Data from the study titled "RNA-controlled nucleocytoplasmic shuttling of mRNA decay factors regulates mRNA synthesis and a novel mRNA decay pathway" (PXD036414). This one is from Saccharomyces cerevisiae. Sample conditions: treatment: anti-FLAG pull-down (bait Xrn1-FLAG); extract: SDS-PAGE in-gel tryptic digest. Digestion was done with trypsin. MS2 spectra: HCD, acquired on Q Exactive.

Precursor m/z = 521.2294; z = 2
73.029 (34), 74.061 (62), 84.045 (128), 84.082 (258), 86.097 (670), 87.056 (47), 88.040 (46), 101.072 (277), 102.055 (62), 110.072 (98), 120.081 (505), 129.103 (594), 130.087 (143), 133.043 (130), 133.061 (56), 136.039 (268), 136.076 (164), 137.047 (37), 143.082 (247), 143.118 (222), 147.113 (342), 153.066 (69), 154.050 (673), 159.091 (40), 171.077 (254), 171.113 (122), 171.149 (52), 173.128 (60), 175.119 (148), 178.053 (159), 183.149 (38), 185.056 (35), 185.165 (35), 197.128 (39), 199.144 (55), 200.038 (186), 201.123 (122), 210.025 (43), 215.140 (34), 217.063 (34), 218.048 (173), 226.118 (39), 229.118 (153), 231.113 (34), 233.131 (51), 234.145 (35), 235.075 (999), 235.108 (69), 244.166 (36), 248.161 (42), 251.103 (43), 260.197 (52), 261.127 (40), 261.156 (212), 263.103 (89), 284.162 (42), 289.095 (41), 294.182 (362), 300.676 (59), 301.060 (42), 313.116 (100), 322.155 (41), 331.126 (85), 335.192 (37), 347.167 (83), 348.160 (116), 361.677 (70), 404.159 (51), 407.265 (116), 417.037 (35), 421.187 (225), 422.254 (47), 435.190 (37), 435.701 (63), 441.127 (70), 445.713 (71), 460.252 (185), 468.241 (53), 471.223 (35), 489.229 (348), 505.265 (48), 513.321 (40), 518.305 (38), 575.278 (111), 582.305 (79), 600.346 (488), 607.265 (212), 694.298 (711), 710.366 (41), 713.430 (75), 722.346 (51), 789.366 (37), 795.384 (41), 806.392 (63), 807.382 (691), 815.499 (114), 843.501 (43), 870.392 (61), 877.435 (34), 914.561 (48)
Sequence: SM[Oxidation]ISWC[Carbamidomethyl]NK - firm
Mods: oxidation on M2 and carbamidomethylation on C6
Molecular formula: C43H68N12O14S2
Explained intensity: 44%
Bond coverage: 6 of 7
From protein: Enhancer of mRNA-decapping protein 3 (EDC3, P39998)
Residues: 448-455
Observed mass: 1040.444 Da
Order taken from the database: S1-M2
Matched peaks: 235.08 b2 | 694.30 y5 | 807.38 y6 | 86.10 immonium L/I | 129.10 y1-H2O | 489.23 precursor-CH4SO++ | 147.11 y1 | 84.08 immonium K-NH3 | 171.08 b2-CH4SO | 421.19 y3 | 607.27 y4 | 261.16 y2 | 130.09 y1-NH3 | 133.04 immonium C(cam) | 348.16 b3 | 404.16 y3-NH3 | 87.06 immonium N | 284.16 b3-CH4SO | 159.09 immonium W | 435.19 b4 | 789.37 y6-H2O | 217.06 b2-H2O